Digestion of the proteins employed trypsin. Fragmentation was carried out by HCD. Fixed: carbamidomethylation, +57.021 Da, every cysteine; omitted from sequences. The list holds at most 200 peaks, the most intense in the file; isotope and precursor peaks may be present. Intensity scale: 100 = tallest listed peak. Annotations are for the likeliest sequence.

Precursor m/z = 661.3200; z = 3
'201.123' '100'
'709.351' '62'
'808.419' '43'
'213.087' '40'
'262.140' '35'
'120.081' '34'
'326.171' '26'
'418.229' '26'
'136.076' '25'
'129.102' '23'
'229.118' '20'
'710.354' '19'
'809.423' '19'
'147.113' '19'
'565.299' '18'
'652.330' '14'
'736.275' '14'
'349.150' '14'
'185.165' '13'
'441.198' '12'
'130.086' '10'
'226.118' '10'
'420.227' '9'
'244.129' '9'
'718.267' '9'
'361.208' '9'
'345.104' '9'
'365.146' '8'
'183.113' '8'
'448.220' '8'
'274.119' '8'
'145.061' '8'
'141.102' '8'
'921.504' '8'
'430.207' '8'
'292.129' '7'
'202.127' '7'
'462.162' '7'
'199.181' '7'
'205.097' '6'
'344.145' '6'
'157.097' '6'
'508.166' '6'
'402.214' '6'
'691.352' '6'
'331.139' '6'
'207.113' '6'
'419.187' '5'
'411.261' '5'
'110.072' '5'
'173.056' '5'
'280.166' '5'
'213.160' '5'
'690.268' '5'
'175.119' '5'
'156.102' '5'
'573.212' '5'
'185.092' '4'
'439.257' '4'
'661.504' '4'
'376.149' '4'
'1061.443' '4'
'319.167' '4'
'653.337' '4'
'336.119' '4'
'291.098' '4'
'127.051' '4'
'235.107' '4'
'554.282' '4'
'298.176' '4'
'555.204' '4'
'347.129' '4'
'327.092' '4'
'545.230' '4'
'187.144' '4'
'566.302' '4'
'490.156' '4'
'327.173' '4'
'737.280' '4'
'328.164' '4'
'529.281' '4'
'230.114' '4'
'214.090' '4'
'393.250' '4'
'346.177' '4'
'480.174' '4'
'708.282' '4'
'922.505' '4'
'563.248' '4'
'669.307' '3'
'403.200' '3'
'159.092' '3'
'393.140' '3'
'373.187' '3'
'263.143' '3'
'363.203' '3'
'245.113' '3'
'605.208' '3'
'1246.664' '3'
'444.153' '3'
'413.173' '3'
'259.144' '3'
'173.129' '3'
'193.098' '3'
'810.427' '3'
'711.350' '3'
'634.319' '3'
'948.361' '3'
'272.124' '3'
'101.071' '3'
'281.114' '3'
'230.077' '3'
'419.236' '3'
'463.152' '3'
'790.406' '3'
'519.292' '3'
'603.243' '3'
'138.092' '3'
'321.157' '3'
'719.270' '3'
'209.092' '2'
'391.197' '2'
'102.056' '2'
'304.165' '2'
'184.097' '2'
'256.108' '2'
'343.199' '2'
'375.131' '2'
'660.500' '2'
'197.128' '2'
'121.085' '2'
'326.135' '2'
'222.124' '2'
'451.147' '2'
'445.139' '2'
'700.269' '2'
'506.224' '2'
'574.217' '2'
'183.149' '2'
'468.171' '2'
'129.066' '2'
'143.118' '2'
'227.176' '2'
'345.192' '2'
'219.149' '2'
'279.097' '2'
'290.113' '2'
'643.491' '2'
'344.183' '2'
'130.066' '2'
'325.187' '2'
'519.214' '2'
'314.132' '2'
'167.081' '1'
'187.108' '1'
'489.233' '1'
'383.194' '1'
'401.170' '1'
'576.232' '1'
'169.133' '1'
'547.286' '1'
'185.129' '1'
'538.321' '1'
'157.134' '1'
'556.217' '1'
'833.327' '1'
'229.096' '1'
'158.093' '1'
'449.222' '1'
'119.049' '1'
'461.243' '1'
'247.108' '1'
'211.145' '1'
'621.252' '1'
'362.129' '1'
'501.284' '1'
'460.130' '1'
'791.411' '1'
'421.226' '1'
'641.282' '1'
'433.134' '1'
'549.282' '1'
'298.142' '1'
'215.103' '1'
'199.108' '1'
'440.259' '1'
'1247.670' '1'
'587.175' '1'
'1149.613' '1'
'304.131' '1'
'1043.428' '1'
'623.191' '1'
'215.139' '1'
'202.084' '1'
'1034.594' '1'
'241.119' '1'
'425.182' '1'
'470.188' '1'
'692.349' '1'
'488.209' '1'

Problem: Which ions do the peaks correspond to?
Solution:
| m/z | ion |
|---|---|
| 147.113 | y1 |
| 262.140 | y2 |
| 361.208 | y3 |
| 418.229 | y4 |
| 565.299 | y5 |
| 652.330 | y6 |
| 709.351 | y7 |
| 808.419 | y8 |
| 921.504 | y9 |
| 1034.594 | y10 |
| 1149.613 | y11 |
| 1246.664 | y12 |
| 229.118 | b2 |
| 344.145 | b3 |
| 401.170 | b4 |
| 573.212 | b6 |
| 736.275 | b7 |
| 833.327 | b8 |
| 948.361 | b9 |
| 1061.443 | b10 |
| 129.102 | y1-H2O |
| 130.086 | y1-NH3 |
| 244.129 | y2-H2O |
| 245.113 | y2-NH3 |
| 343.199 | y3-H2O |
| 344.183 | y3-NH3 |
| 547.286 | y5-H2O |
| 634.319 | y6-H2O |
| 346.177 | y7-H2O^2 |
| 790.406 | y8-H2O |
| 326.135 | b3-H2O |
| 555.204 | b6-H2O |
| 718.267 | b7-H2O |
| 1043.428 | b10-H2O |
| 201.123 | a2 |
| 708.282 | a7 |
| 127.051 | int GS-H2O |
| 145.061 | int GS |
| 157.097 | int VG |
| 173.056 | int DG |
| 185.092 | int PD-CO |
| 185.165 | int IV-CO |
| 187.108 | int VD-CO |
| 199.181 | int LI-CO |
| 205.097 | int FG |
| 207.113 | int SF-CO |
| 213.087 | int PD |
| 213.160 | int IV |
| 215.103 | int VD |
| 227.176 | int LI |
| 230.077 | int GN[+0.9840]G |
| 235.107 | int SF |
| 272.124 | int GVD |
| 274.119 | int GSF-H2O |
| 292.129 | int GSF |
| 304.165 | int FGV |
| 326.171 | int PDL |
| 336.119 | int N[+0.9840]GY |
| 345.104 | int DGN[+0.9840]G |
| 349.150 | int GSFG |
| 376.149 | int YPD |
| 391.197 | int VGSF |
| 393.140 | int GN[+0.9840]GY |
| 439.257 | int PDLI |
| 489.233 | int YPDL |
| 538.321 | int PDLIV |
| 120.081 | imm. F |
| 136.076 | imm. Y |
| 121.085 | imm. F 13C |
| 202.127 | a2 13C |
| 214.090 | int PD 13C |
| 263.143 | y2 13C |
| 327.173 | int PDL 13C |
| 419.236 | y4 13C |
| 440.259 | int PDLI 13C |
| 566.302 | y5 13C |
| 574.217 | b6 13C |
| 653.337 | y6 13C |
| 710.354 | y7 13C |
| 719.270 | b7-H2O 13C |
| 737.280 | b7 13C |
| 791.411 | y8-H2O 13C |
| 809.423 | y8 13C |
| 810.427 | y8 13C2 |
| 922.505 | y9 13C |
| 1247.670 | y12 13C |

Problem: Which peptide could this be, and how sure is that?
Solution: DLDGN[+0.9840]GYPDLIVGSFGVDK
Confidence in the match: 0.99
Close rivals: n/a

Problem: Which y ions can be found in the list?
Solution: y1, y2, y3, y4, y5, y6, y7, y8, y9, y10, y11 and y12.